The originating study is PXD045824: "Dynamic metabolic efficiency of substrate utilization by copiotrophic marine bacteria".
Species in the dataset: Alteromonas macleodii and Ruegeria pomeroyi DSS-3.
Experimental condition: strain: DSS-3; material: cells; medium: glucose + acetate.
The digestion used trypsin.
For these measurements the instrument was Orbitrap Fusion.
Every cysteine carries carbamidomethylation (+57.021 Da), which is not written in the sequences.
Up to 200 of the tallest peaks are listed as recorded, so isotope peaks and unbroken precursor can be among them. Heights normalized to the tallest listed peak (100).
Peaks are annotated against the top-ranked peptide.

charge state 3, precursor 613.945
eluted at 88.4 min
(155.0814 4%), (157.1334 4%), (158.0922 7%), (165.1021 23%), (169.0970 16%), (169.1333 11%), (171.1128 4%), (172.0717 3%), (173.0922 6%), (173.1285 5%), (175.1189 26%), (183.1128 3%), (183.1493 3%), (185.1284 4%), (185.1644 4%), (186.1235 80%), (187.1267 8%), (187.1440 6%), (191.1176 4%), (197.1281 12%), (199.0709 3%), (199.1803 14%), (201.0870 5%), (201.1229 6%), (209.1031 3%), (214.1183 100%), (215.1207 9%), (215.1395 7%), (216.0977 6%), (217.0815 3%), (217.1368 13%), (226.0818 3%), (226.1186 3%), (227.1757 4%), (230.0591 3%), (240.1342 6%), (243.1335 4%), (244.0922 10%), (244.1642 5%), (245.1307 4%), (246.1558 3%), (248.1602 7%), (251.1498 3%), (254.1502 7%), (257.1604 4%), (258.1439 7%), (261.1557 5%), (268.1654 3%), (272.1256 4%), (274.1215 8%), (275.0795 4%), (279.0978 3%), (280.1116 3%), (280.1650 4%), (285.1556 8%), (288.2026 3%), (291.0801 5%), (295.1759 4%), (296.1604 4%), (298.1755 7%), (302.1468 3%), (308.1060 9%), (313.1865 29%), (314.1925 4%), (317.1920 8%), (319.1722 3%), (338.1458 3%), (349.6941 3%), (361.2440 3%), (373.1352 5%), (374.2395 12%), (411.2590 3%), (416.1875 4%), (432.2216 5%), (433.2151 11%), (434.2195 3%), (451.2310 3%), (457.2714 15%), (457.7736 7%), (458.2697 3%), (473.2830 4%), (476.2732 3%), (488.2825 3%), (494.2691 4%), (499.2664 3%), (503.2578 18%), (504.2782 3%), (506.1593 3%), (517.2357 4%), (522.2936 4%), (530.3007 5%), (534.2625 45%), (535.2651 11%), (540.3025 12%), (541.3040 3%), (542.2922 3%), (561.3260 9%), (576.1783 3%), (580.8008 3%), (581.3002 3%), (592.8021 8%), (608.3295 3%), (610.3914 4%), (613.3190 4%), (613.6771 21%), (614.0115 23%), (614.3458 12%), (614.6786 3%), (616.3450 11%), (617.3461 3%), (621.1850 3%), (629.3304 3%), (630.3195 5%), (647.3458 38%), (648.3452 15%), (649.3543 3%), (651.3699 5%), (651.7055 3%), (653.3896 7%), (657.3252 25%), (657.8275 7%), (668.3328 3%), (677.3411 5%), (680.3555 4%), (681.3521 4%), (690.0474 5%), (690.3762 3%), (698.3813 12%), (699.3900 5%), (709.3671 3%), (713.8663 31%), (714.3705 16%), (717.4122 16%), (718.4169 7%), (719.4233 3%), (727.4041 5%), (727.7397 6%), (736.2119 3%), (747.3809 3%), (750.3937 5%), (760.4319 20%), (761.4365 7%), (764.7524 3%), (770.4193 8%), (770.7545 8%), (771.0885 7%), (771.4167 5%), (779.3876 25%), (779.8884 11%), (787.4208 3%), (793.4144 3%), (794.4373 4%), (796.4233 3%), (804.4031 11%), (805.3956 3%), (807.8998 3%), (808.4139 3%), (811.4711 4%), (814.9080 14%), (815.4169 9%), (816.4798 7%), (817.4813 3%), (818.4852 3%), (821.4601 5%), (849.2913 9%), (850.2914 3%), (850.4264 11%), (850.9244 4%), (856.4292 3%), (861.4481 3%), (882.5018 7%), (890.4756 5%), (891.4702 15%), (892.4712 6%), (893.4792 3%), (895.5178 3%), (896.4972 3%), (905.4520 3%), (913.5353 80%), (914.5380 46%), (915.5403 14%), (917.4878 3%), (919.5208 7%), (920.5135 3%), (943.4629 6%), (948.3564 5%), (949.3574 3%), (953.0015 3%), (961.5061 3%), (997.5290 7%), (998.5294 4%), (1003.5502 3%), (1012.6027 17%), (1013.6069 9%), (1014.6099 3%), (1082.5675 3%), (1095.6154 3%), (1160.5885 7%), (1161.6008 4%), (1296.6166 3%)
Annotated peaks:
m/z 248.16: y2
m/z 280.11: a2
m/z 308.11: b2
m/z 349.69: y6^2
m/z 361.24: y3
m/z 499.27: y9^2
m/z 561.33: y5
m/z 580.80: y10^2
m/z 581.30: y10^2 M+1
m/z 698.38: y6
m/z 699.39: y6 M+1
m/z 794.44: y7-17
m/z 811.47: y7
m/z 882.50: y8
m/z 997.53: y9
m/z 998.53: y9 M+1
m/z 1160.59: y10
m/z 1161.60: y10 M+1
Peptide call: FCNEEYDALHAELTK (probable, 90%)
PTMs: only the fixed ones | Calculated mass: 1838.8145 Da | Share of listed intensity explained: 6% | Bonds covered: 9 of 14 | Protein: Peptide/opine/nickel uptake family ABC transporter, periplasmic substrate-binding protein (SPO2814, Q5LPN4) | Protein positions: 497-511 | Measured neutral mass: 1838.813 Da | Residues whose order the peaks leave open: F1-C2, N3-E5, A11-E12, T14-K15
Probable second peptide in the scan: ICSEEDDVMLITNSGR [z=3] - y1 175.12, b2 274.12, y3 319.17, y4 433.22, y5 534.26, y6 647.35, y7 760.43, b7 849.29, y8 891.47, b8 948.36